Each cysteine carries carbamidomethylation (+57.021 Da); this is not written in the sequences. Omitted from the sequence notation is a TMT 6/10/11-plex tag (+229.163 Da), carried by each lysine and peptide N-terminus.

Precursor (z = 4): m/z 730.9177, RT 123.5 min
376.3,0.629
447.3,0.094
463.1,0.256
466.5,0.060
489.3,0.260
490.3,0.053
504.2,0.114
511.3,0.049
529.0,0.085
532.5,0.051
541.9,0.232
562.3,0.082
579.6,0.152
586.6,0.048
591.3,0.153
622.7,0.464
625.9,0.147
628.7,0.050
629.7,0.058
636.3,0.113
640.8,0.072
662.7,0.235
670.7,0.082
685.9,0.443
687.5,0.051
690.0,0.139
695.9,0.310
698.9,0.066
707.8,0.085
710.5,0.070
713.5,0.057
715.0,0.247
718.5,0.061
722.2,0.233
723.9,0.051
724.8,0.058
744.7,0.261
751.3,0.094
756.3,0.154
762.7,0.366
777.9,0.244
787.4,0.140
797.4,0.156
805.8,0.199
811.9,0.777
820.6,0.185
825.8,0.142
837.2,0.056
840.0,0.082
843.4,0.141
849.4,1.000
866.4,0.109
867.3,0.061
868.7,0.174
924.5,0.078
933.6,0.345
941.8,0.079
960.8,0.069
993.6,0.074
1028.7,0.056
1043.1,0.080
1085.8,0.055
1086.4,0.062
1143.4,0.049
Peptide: LKYPIEHGIILEW[+3.9949]DDM[+15.9949]LK
Probability correct: 90%
Modifications: oxidation to kynurenine on W13 and oxidation on M16 | Chemical formula: C127[13C]12H221N26[15N]3O36S | Calculated mass: 2919.6388 Da | Precursor mass error: +1.0 ppm | Explained intensity: 51% | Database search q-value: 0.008 | Protein: Actin 2 (PAPYR_5869, A0ABQ8UGT6)
Marked peaks: y1 at 376.3 | y2 at 489.3 | y3 at 636.3 | y4 at 751.3 | y5 at 866.4 | y6++ at 529.0 | b4 at 960.8 | b7++ at 670.7 | b8++ at 698.9 | b9+++ at 504.2 | b10++ at 811.9 | b10+++ at 541.9 | b11++ at 868.7 | b11+++ at 579.6 | b12+++ at 622.7 | b13+++ at 685.9 | b14++ at 1085.8 | b15++ at 1143.4 | b15+++ or y10++ at 762.7 | b17+++ or y5-NH3 at 849.4 | y2 iso1 at 490.3 | y5 iso1 at 867.3

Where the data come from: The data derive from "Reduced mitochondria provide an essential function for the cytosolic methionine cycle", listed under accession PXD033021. Biological source: Paratrimastix pyriformis. Proteolysis: trypsin. Mass spectrometer Orbitrap Fusion, fragmentation CID. Fragment tolerance: 0.5 m/z.